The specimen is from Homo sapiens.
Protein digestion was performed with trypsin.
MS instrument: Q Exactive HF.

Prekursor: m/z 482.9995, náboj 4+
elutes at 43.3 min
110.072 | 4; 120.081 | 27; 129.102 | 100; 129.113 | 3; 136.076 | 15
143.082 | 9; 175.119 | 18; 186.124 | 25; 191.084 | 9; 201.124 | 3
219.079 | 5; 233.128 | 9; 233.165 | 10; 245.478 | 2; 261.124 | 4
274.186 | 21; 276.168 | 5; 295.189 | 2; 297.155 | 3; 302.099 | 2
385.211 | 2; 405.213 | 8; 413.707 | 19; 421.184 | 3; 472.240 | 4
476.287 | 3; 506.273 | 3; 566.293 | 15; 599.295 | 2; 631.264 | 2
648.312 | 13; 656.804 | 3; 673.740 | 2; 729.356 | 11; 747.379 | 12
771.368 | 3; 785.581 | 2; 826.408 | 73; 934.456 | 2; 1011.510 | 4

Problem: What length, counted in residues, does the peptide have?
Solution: Residue count: 16.

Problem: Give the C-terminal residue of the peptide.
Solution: Residue: arginine (R).

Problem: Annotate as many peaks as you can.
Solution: y1 (175.119); y2 (274.186); y4 (566.293); y5 (729.356); y6 (826.408); y6 2+ (413.707); y10 2+ (599.295); y11 2+ (656.804); b3-H2O 2+ (186.124); a2 (233.165); internal PY-CO (233.128); internal PY (261.124); internal FK (276.168); internal DGE (302.099); internal FKE (405.213); internal KEVD (472.240); immonium F (120.081); immonium R (129.113); immonium Y (136.076)

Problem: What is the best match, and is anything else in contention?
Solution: LFKEVDGEGKPYYEVR
Match confidence: 0.99

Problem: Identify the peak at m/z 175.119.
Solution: m/z 175.119: y1, the last residue (R), charge 1+.

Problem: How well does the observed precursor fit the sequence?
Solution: Against the calculated m/z of 482.9993, the error is +0.5 ppm.

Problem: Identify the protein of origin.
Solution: Dipeptidyl peptidase 3 (DPP3, Q9NY33), residues 200 to 215.